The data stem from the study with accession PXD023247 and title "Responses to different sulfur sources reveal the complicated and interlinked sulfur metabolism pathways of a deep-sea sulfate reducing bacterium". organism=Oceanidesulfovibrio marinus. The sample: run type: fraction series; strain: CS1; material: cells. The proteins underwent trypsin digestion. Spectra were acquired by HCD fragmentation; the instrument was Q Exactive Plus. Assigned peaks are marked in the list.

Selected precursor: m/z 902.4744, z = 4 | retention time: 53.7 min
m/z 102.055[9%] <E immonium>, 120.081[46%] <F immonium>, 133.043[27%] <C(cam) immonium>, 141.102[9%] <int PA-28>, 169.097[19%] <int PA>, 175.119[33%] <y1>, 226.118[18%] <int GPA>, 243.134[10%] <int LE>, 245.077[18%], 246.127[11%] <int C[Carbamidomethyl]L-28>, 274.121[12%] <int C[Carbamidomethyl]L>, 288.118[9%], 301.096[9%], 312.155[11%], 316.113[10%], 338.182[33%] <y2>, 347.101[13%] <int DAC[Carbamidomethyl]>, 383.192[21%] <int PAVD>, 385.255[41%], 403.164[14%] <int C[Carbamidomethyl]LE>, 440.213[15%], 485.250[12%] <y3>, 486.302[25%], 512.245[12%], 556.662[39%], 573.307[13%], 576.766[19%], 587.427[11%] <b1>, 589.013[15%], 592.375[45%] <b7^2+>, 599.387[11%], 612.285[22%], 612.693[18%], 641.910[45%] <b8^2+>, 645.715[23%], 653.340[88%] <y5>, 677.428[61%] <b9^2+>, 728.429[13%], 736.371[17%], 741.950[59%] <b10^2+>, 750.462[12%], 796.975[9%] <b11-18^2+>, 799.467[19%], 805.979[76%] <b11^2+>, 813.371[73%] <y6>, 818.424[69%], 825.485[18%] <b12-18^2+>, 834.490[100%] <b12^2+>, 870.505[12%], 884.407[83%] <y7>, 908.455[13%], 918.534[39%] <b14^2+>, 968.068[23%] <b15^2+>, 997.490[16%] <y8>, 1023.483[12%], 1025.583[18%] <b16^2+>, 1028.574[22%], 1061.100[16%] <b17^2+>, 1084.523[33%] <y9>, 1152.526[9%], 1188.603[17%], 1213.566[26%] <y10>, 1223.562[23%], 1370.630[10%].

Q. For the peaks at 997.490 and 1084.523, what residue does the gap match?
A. Between the peaks lies a gap of 87.033, matching serine (S), for which the residue mass is 87.032.

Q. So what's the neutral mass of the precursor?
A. Taking the proton mass 1.00728 off the m/z and then multiplying by 4 gives 3605.868 Da.

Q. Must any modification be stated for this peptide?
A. Yes. On the peptide: a TMT 6/10/11-plex tag on the N-terminus, a TMT 6/10/11-plex tag on K1, carbamidomethylation on C18 and carbamidomethylation on C24.

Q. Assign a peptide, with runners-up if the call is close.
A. [TMT6plex]-K[TMT6plex]PTVIADVAEQGPAVDAC[Carbamidomethyl]LESLAC[Carbamidomethyl]PAFYR
Reliability: 99%
Probable second peptide in the scan: [TMT6plex]-DEVYTADEAFFC[Carbamidomethyl]GTAAELTPIR (3+), giving y3 at 385.255, y4 at 486.302, b3 at 573.307, y5 at 599.387, y6 at 728.429, b4 at 736.371, y7 at 799.467, y8 at 870.505, b6 at 908.455, b7 at 1023.483, y10 at 1028.574, b8 at 1152.526, y11 at 1188.603, b9 at 1223.562, b10 at 1370.630